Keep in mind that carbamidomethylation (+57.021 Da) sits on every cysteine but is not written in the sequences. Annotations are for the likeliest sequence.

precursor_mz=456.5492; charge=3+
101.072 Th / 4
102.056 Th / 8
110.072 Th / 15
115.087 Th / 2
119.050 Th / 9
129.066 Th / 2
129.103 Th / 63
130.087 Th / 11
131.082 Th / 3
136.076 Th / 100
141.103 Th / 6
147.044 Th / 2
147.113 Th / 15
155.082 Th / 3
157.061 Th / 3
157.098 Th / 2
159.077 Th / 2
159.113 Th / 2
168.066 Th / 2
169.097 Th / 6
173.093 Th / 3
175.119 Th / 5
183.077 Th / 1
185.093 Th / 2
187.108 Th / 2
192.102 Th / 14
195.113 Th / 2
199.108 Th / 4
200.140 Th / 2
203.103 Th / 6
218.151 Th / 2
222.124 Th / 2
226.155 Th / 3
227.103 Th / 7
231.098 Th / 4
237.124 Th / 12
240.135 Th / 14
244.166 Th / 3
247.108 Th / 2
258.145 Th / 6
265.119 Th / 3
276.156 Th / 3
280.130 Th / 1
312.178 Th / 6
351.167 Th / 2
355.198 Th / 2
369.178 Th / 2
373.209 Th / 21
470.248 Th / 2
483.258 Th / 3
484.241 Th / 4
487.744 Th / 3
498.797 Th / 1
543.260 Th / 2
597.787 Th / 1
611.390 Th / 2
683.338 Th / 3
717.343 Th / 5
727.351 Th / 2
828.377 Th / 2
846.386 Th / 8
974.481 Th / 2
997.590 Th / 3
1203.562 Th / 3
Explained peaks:
ion	m/z
y1 +K	147.113
y2 +E	276.156
y3 +P	373.209
y3²⁺	187.108
y6 +SEQ	717.343
y7 +E	846.386
y8 +K	974.481
y8²⁺	487.744
b2 +YT	265.119
y1-H2O	129.103
y1-NH3	130.087
y2-H2O	258.145
y3-H2O	355.198
y4-H2O	483.258
y4-NH3	484.241
y7-H2O	828.377
y9-H2O²⁺	543.260
b2-H2O	247.108
a2	237.124
internal-PE-CO	199.108
internal-TE-CO	203.103
internal-PE	227.103
internal-TE	231.098
Imm-Q	101.072
Imm-E	102.056
Imm-Y	136.076
Best candidate: YTEKESEQPEK, high
Mods: none
Mass error: +0.4 ppm
Intensity explained: 68%
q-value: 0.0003
Source protein: E3 ubiquitin-protein ligase RBBP6 (Rbbp6, P97868)
Protein positions: 1363-1373
Taxon: Mus musculus

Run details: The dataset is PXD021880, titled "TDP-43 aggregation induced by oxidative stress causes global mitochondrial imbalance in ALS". Biological source: Mus musculus. Protein cleavage by trypsin. The measurements were made on Q Exactive HF. Fragment peaks have been charge-reduced to 1+ wherever their charge could be determined.